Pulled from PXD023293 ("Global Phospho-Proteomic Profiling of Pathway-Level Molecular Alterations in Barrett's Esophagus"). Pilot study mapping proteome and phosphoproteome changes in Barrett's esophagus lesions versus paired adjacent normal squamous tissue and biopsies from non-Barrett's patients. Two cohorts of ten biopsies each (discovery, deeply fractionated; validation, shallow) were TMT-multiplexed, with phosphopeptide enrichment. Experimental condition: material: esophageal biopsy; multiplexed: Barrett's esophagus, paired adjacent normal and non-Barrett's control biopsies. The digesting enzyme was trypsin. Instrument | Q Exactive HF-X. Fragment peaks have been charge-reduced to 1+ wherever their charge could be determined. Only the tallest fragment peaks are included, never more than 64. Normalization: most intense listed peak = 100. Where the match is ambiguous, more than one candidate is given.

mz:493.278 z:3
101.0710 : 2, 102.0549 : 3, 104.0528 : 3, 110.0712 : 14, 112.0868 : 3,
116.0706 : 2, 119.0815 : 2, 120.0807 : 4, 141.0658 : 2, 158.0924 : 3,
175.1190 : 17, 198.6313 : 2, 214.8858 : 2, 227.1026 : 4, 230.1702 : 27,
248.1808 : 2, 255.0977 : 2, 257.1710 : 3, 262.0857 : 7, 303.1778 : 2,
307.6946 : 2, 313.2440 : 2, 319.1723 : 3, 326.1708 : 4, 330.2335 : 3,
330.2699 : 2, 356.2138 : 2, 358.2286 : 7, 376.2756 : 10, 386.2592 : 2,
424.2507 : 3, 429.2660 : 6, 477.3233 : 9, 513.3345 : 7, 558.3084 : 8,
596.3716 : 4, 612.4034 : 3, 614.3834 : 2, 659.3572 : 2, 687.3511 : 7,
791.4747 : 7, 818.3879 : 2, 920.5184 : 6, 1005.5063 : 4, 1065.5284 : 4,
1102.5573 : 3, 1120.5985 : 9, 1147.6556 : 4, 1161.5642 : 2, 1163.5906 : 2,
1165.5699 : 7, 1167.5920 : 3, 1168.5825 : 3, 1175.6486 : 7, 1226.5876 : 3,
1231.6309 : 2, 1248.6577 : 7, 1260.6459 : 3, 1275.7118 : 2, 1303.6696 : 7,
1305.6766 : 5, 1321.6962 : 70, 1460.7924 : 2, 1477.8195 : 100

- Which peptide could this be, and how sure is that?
  [TMT6plex]-QAEEMK[TMT6plex]QR (prob. 99%)

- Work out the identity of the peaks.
    175.1190 y1
  303.1778 y2
  791.4747 y4
  920.5184 y5
  1120.5985 y7
  358.2286 b1
  429.2660 b2
  558.3084 b3
  687.3511 b4
  818.3879 b5
  1175.6486 b6
  158.0924 y1-NH3
  330.2335 a1
  659.3572 a4
  1147.6556 a6
  1477.8195 p
  101.0710 Imm-Q
  102.0549 Imm-E
  104.0528 Imm-M
  112.0868 Imm-R-NH3
  230.1702 cleaved tag

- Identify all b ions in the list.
  b1, b2, b3, b4, b5 and b6.

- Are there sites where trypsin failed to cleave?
  The number of missed sites is 1: after K6.

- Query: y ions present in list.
  y1, y2, y4, y5 and y7.